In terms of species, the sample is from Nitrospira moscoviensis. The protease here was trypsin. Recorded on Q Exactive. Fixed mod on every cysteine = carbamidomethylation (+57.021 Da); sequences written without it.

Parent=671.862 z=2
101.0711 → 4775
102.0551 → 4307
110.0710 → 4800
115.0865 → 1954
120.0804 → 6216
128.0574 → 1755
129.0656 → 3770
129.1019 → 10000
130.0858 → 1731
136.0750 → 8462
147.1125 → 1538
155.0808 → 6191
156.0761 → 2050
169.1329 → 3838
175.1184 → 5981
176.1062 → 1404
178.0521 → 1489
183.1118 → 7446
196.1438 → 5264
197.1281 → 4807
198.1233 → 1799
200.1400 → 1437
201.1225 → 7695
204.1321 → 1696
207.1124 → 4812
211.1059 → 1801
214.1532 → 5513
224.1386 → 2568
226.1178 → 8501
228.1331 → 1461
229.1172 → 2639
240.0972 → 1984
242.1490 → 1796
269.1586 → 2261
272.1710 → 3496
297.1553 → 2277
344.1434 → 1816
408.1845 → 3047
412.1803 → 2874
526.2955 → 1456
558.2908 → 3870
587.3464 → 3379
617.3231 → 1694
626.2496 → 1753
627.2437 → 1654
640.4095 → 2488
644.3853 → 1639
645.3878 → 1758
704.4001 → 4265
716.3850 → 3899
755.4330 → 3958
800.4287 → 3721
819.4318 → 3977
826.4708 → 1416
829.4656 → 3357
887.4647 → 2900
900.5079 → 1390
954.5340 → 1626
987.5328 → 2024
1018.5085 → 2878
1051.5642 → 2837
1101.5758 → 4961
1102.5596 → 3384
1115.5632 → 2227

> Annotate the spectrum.
| m/z | ion |
|---|---|
| 175.1184 | y1 |
| 214.1532 | a2 |
| 1101.5758 | y10 |
| 101.0711 | a1 |
| 102.0551 | imm E |
| 716.3850 | y6 |
| 272.1710 | y2 |
| 587.3464 | y5 |
| 829.4656 | y7 |
| 224.1386 | b2-H2O |
| 987.5328 | y9 |
| 242.1490 | b2 |
| 900.5079 | y8 |

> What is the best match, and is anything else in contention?
QINSALETLTPR
Confidence: very likely, 90%

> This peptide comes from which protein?
RNA polymerase sigma factor SigA (rpoD, A0A0K2G9K6), residues 534 to 545.

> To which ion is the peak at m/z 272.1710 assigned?
The peak at m/z 272.1710 comes from y2, that is, the last 2 residues (PR), charge 1+.